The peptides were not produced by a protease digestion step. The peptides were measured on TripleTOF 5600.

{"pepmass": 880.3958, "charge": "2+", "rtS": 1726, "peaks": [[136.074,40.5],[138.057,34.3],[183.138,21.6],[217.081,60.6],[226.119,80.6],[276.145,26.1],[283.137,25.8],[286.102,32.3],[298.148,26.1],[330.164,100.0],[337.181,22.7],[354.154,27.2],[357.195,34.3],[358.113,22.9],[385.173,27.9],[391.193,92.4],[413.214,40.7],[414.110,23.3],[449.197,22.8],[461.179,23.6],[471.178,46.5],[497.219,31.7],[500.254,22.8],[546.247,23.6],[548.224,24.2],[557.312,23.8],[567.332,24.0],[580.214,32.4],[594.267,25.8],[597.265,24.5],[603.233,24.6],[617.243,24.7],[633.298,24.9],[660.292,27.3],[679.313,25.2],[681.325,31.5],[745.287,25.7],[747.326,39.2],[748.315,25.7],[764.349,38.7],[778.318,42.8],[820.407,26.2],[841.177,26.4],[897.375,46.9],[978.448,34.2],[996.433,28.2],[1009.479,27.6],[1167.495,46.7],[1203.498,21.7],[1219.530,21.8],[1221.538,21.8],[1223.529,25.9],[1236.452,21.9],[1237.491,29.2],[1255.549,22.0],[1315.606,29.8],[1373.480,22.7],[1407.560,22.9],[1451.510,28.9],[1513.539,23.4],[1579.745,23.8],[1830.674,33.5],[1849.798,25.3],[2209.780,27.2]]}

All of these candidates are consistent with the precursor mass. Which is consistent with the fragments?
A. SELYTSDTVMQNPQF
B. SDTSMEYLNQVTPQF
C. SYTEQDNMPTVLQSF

A fits best. Count of matched b and y ions: 9 for A, 1 for B and 0 for C.

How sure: high
Annotated peaks:
ion	m/z
imm Y	136.074
b2	217.081
b3	330.164
y3	391.193
b5	594.267
y5	633.298
y6-NH3	747.326
y6	764.349
b7-H2O	778.318
b8	897.375
b9-H2O	978.448
b9	996.433
b11	1255.549